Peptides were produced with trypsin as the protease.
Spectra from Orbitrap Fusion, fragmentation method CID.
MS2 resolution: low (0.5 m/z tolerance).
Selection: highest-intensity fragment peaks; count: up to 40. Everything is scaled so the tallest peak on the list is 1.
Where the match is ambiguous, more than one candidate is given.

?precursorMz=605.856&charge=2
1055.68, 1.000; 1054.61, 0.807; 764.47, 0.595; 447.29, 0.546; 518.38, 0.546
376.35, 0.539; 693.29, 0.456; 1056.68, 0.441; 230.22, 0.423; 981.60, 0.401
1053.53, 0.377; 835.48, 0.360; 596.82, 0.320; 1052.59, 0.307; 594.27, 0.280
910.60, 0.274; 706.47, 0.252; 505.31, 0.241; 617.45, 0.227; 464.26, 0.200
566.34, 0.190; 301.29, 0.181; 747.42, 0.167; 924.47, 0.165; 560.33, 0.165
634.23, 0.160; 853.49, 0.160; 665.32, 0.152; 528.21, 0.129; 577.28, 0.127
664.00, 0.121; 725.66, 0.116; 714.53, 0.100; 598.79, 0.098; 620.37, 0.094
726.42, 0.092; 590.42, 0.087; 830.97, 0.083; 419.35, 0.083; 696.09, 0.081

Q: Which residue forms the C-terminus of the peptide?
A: Lysine, i.e. K.

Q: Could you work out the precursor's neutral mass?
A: Taking the proton mass 1.00728 off the m/z and then multiplying by 2 gives 1209.697 Da.

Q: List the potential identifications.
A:
* [+229.1629]-GC[+57.0215]FVAAK[+229.1629] [99%]

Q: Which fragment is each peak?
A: 376.35: y1; 518.38: y3; 617.45: y4; 764.47: y5; 924.47: y6; 594.27: b3; 693.29: b4; 835.48: b6; 577.28: b3-NH3; 419.35: a2; 566.34: a3; 447.29: y2 or b2; 747.42: y5-NH3 or b5-NH3; 596.82: p-H2O++

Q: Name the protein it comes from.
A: Pyruvate kinase (PAPYR_2886, A0ABQ8UQU1), residues 218 to 224.

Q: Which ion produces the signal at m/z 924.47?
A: The peak at m/z 924.47 is the ion y6, which here means the last 6 residues (CFVAAK), charge 1+.

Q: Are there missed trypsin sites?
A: Zero missed sites.